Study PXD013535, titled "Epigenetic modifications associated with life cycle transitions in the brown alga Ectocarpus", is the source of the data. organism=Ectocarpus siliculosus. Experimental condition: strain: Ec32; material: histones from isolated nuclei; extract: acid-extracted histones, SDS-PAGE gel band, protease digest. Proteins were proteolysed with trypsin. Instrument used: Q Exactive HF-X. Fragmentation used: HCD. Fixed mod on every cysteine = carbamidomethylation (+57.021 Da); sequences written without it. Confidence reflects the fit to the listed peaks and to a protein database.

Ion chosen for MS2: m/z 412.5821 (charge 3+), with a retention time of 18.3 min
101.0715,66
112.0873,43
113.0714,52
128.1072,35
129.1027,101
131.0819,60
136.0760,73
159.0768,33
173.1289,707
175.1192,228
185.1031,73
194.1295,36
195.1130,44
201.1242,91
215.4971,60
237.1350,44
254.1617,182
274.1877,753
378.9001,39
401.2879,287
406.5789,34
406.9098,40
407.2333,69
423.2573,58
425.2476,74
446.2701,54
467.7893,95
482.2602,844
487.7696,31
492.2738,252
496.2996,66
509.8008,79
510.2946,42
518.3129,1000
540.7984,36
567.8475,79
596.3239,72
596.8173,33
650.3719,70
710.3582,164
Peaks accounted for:
y1 +R 175.1192
y5 650.3719
y7^2+ +KR 467.7893
y8^2+ +T 518.3129
y9^2+ +V 567.8475
y9^3+ 378.9001
b2 +TV 201.1242
y8-17^2+ 509.8008
a2 173.1289
precursor-18^3+ 406.5789
precursor-17^3+ 406.9098
immonium Q 101.0715
immonium R-17 112.0873
First choice: TVTKRPHIQR
Estimated probability: 0.99
Next best: none
Molecular formula: C53H94N20O14; Matched intensity: 41%; Protein: 40S ribosomal protein S6 (Esi_0861_0003, D7G827); Species: Ectocarpus siliculosus; Observed mass: 1234.724 Da; Residues the ladder does not order: K4-R5, P6-Q9